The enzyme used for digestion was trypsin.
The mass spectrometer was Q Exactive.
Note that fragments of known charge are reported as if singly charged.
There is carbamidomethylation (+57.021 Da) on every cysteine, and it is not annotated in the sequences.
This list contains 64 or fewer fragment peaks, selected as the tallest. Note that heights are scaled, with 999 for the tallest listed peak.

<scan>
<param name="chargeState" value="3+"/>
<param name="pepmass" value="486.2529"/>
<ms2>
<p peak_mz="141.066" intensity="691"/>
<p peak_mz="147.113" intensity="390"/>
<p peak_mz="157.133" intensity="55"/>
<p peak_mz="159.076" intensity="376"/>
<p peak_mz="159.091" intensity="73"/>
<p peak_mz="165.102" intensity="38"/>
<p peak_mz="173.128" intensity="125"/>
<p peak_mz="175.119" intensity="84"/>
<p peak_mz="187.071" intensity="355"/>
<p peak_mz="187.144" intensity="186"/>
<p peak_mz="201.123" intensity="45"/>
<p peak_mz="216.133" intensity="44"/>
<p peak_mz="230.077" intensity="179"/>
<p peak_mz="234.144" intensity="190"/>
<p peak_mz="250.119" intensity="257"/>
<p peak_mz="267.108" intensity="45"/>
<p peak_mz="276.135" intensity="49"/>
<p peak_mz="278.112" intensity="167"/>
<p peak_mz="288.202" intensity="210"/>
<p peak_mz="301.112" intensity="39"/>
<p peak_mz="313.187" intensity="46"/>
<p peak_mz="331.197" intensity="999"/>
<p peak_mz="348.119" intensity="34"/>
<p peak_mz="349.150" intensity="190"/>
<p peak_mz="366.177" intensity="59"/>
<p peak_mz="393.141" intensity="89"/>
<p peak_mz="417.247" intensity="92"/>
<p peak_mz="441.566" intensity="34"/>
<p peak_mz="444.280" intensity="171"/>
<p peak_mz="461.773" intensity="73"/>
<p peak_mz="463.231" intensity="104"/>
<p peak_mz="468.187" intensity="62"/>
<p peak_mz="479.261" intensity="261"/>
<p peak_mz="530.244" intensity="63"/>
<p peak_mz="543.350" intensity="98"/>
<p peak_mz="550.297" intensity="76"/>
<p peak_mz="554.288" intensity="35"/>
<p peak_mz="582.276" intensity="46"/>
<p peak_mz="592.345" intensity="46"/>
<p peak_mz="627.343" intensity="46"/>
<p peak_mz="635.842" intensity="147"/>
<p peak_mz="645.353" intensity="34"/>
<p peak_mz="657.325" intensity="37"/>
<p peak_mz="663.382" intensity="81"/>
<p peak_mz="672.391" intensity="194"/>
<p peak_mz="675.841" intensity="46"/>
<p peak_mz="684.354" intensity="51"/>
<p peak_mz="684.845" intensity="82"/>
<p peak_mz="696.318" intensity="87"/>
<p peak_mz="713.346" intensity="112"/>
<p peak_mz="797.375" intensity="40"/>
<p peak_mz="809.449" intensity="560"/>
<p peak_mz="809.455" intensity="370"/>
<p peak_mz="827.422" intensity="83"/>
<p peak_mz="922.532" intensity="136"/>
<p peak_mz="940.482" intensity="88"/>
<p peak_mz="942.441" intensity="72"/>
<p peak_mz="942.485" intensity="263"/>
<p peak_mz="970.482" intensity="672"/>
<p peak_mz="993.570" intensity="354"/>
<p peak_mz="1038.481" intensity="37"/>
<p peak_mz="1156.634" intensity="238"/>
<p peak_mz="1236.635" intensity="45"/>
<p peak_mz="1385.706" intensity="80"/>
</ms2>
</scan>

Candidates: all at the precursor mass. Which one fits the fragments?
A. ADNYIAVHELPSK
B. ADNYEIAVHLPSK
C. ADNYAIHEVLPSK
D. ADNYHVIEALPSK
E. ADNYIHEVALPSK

C, i.e. ADNYAIHEVLPSK. Matching the b and y ions to the spectrum gives 11 for A, 10 for B, 15 for C, 11 for D and 11 for E.

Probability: 0.99
Fragment assignments:
y1+: 147.113
a2+: 159.076
b2+: 187.071
y2-H2O+: 216.133
DN internal: 230.077
y2+: 234.144
NY-CO internal: 250.119
HE internal: 267.108
NY internal: 278.112
b3+: 301.112
y3-H2O+: 313.187
y3+: 331.197
NYA internal: 349.150
HEV internal: 366.177
DNY internal: 393.141
y4+: 444.280
y8++: 461.773
IHEV internal: 479.261
y5+: 543.350
y11++: 635.842
y6+: 672.391
y12-H2O++: 684.354
y12-NH3++: 684.845
y7+: 809.449
y8+: 922.532
y9+: 993.570
y10+: 1156.634
y12+: 1385.706